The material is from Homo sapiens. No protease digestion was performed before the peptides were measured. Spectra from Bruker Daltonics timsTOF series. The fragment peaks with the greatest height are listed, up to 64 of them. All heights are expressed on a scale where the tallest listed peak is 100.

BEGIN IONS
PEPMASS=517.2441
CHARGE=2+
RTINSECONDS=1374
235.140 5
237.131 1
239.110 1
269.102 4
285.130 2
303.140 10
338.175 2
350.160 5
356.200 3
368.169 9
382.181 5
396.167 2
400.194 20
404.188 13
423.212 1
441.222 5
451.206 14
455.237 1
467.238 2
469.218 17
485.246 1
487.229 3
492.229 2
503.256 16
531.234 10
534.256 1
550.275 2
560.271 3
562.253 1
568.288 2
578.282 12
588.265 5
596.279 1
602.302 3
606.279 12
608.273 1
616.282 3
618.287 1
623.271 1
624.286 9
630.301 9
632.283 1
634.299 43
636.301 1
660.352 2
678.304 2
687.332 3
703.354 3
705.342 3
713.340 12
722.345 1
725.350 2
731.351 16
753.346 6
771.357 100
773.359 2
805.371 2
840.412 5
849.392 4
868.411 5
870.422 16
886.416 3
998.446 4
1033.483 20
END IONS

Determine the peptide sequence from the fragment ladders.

In neutral form, the 2+ precursor at m/z 517.2441 has a mass of 1032.474 Da.

We read the y series from the C-terminus, starting from water plus a proton (19.018):
y2 303.140: +284.122 = a gap, perhaps F + H
y3 404.188: +101.048 = T
y4 503.256: +99.068 = V
y5 634.299: +131.043 = M
y6 771.357: +137.058 = H
y7 870.422: +99.065 = V
From the last y ion to the whole peptide (MH+): 163.06 = Y

b ladder, starting at 1.007 for a proton, read from the N-terminus:
b 400.194: +399.187 = a gap of unknown composition
b 531.234: +131.040 = M
b 630.301: +99.067 = V
b 731.351: +101.050 = T
b 868.411: +137.060 = H
Interval from the last b ion to the full peptide (MH+ less H2O): 147.06 = F

Matched peptide: YVHMVTHF. Calculated mass: 1032.485 Da.

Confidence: secure
Assigned peaks: y(2) 303.140 | y(3) 404.188 | y(4) 503.256 | y(5) 634.299 | y(6) 771.357 | y(7) 870.422 | b(3) 400.194 | b(4) 531.234 | b(5) 630.301 | b(6) 731.351 | b(7) 868.411 | y(2)-18 285.130 | y(4)-18 485.246 | y(5)-18 616.282 | y(6)-18 753.346 | b(3)-18 382.181 | b(6)-18 713.340 | a(2) 235.140 | a(5) 602.302 | a(6) 703.354 | a(7) 840.412 | p 1033.483 | internal VH 237.131 | internal TH 239.110 | internal HM 269.102 | internal VTH 338.175 | internal VHM 368.169 | internal VHMV 467.238 | internal HMVT 469.218